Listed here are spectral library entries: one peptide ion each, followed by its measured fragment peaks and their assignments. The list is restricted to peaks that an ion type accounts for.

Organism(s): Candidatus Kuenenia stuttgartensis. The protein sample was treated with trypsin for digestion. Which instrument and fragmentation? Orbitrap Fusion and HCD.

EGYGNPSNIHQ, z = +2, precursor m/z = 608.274
[136.08,60] Imm-Y
[147.08,8] y1
[169.06,5] b2-H2O
[172.07,3] int. GN
[187.07,8] b2
[193.10,5] int. GY-CO
[221.09,7] int. GY
[251.15,3] int. IH
[266.13,3] y2-H2O
[284.14,40] y2
[299.14,6] int. NPS
[332.13,16] b3-H2O
[335.14,11] int. YGN
[348.18,14] y6^2
[350.14,2] b3
[389.15,11] b4-H2O
[397.22,7] y3
[407.16,3] b4
[412.22,8] int. PSNI
[452.23,2] int. SNIH
[503.19,5] b5-H2O
[511.26,7] y4
[521.20,4] b5
[549.28,20] int. PSNIH
[598.30,10] y5
[677.34,7] y6-H2O
[678.32,5] y6-NH3
[695.35,100] y6
[792.37,2] y7-NH3
[809.39,8] y7
[849.39,3] y8-NH3
[866.42,20] y8
[1029.48,2] y9
Estimated probability: 99%

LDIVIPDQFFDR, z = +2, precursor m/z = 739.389
[175.12,11] y1
[185.17,9] int. IV-CO
[213.16,9] int. IV
[229.12,12] b2
[314.21,4] a3
[328.19,11] int. DIV
[342.20,48] b3
[413.28,9] a4
[441.27,23] b4
[712.35,17] y5
[827.37,4] y6
[924.43,100] y7
[1037.51,22] y8
[1136.58,14] y9
Estimated probability: 99%

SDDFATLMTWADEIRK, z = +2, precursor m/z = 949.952
[120.08,22] Imm-F
[187.15,11] int. TL-CO
[203.07,13] b2
[215.14,10] int. TL
[263.10,11] int. DF
[303.22,10] y2
[318.09,68] b3
[334.14,12] int. DFA
[416.30,16] y3
[437.17,15] a4
[465.16,21] b4
[536.20,21] b5
[545.34,25] y4
[619.24,29] b6-H2O
[637.25,14] b6
[660.37,14] y5
[717.88,10] y12^2
[731.41,32] y6
[732.32,25] b7-H2O
[750.33,12] b7
[917.49,48] y7
[1018.54,89] y8
[1149.58,100] y9
[1262.66,55] y10
[1363.71,56] y11
[1434.75,23] y12
[1435.75,26] y12 13C
Estimated probability: 99%

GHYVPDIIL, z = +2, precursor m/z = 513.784
[132.10,18] y1
[136.08,2] Imm-Y
[195.09,19] b2
[213.09,7] int. PD
[245.19,21] y2
[326.17,6] int. PDI
[358.15,74] b3
[400.20,3] int. HYV
[429.23,15] a4
[457.22,88] b4
[651.29,4] b6-H2O
[669.30,58] b6
[754.39,28] a7
[764.38,7] b7-H2O
[782.39,100] b7
[867.48,2] a8
[895.47,7] b8
Estimated probability: 99%